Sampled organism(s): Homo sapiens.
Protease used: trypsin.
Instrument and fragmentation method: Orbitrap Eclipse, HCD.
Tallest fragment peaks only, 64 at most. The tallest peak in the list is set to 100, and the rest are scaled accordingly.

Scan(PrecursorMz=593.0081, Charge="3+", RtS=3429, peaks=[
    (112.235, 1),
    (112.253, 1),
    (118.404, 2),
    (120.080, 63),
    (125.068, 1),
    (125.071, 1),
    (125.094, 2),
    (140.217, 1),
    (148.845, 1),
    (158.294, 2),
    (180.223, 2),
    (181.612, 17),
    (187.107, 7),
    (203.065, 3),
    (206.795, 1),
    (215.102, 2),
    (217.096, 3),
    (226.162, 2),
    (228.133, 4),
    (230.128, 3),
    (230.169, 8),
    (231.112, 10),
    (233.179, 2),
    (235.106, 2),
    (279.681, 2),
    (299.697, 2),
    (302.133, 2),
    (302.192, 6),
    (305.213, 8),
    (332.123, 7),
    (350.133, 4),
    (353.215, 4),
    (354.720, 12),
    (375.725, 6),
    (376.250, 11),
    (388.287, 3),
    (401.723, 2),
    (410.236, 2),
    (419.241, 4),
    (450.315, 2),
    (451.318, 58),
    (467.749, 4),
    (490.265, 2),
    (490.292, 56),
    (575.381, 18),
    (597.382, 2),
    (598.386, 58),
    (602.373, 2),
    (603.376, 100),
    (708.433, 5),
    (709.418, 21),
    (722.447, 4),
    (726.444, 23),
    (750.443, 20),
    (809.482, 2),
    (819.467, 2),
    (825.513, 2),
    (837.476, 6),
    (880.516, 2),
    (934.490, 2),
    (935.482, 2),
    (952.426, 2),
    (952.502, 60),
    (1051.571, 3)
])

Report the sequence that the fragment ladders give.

The precursor's neutral mass is 1776.002 Da, given m/z 593.0081 and charge 3+.

y ions in order from the C-terminus, measured from water plus a proton (19.018):
y1 451.318: +432.300 = K(+304.21)
y2 598.386: +147.068 = F
y3 726.444: +128.058 = Q
y4 825.513: +99.069 = V
Step from the final y ion to the whole peptide (MH+): 951.50 = a gap that this step does not resolve

Here is the b series, read from the N-terminus and starting from a proton (1.007):
b1 376.250: +375.243 = A with the terminal +304.21
b2 490.292: +114.042 = N
b3 603.376: +113.084 = L/I
b4 750.443: +147.067 = F
b5 837.476: +87.033 = S
b6 952.502: +115.026 = D
b7 1051.571: +99.069 = V
MH+ minus water minus the last b ion: 707.43 = a gap that this step does not resolve

The matched peptide reads [+304.2071]-ANLFSDVQFK[+304.2071] and has a calculated mass of 1776.007 Da. Note that the steps do not separate L from I.

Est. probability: 0.99
Matched peaks: immonium F at 120.080 | internal DV-28 at 187.107 | internal SD at 203.065 | internal DV at 215.102 | internal FS-18 at 217.096 | y1^2 at 226.162 | internal NL at 228.133 | internal FS at 235.106 | y2^2 at 299.697 | internal SDV at 302.133 | intact tag at 305.213 | internal FSD-18 at 332.123 | internal FSD at 350.133 | b1 at 376.250 | y1 at 451.318 | b2 at 490.292 | a3 at 575.381 | y2 at 598.386 | b3 at 603.376 | y3-18 at 708.433 | y3-17 at 709.418 | a4 at 722.447 | y3 at 726.444 | b4 at 750.443 | a5 at 809.482 | b5-18 at 819.467 | y4 at 825.513 | b5 at 837.476 | b6-18 at 934.490 | b6-17 at 935.482 | b6 at 952.502 | b7 at 1051.571